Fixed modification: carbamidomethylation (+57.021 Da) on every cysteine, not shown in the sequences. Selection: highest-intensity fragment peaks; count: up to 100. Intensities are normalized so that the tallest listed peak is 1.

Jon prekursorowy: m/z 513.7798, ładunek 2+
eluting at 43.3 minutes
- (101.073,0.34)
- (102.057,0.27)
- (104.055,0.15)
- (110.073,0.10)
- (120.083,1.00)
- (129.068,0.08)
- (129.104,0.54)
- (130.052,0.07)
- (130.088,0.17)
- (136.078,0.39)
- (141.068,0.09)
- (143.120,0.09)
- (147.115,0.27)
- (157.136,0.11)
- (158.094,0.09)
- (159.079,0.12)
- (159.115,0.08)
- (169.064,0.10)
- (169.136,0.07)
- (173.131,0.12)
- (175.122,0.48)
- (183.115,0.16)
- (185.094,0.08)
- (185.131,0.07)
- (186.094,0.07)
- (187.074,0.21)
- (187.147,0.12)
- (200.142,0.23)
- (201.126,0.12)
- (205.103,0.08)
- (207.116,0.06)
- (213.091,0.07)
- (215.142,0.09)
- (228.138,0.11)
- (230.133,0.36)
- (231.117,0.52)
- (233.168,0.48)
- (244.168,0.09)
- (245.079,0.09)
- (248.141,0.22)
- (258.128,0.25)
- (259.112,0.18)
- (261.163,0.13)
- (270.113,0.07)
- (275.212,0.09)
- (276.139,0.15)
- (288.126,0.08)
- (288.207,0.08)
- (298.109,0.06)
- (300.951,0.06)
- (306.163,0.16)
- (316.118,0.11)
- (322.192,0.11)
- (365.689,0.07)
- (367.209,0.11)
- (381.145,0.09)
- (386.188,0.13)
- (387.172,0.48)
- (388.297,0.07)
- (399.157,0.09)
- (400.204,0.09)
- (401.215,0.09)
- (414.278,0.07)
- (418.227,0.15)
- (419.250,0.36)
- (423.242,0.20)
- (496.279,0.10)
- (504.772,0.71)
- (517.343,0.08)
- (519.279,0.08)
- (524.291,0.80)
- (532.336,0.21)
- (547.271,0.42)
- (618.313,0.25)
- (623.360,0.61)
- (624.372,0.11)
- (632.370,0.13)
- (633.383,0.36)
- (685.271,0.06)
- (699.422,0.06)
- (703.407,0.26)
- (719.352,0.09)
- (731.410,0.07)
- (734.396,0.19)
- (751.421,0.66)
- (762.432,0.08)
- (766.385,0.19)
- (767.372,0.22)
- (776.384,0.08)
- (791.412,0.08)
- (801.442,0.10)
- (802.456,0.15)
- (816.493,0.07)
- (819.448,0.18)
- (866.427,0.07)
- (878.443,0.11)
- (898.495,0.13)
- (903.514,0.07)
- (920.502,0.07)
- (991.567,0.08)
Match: QFQVTTFR, probability 99%
Modified residues: none
Formula: C47H71N13O13
Theoretical neutral mass: 1025.5294 Da
Bonds covered: 7 of 7
Source protein: ATP-dependent RecD2 DNA helicase (recD2, A0A1D2LFR3)
Protein's organism: Brochothrix thermosphacta
Precursor neutral mass: 1025.545 Da
Stretches of unproven order: none
Assigned peaks:
175.122: y1 +R
322.192: y2 +F
423.242: y3 +T
524.291: y4 +T
623.360: y5 +V
751.421: y6 +Q
898.495: y7 +F
276.139: b2 +QF
158.094: y1-NH3
734.396: y6-NH3
367.209: y6-H2O 2+
258.128: b2-H2O
259.112: b2-NH3
386.188: b3-H2O
387.172: b3-NH3
101.073: a1
248.141: a2
504.772: parent-H2O 2+
120.083: imm. F
Another precursor seems to contribute: RFNEATGETLLMR [z=3] - y2 306.163, b3 418.227, y3 419.250, y4 532.336, b4 547.271, b5 618.313, y5 633.383, y6 762.432, b7 776.384, y7 819.448, y8 920.502

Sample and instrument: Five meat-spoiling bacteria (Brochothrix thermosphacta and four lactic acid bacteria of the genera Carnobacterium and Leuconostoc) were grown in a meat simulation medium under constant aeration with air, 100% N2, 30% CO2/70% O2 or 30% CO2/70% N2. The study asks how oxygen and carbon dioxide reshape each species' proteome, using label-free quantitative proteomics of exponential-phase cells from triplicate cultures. Conditions of this sample: material: bacterial cells; medium: meat simulation medium; time: exponential growth phase. For digestion, trypsin was used. Mass spectrometer Q Exactive HF-X, fragmentation HCD.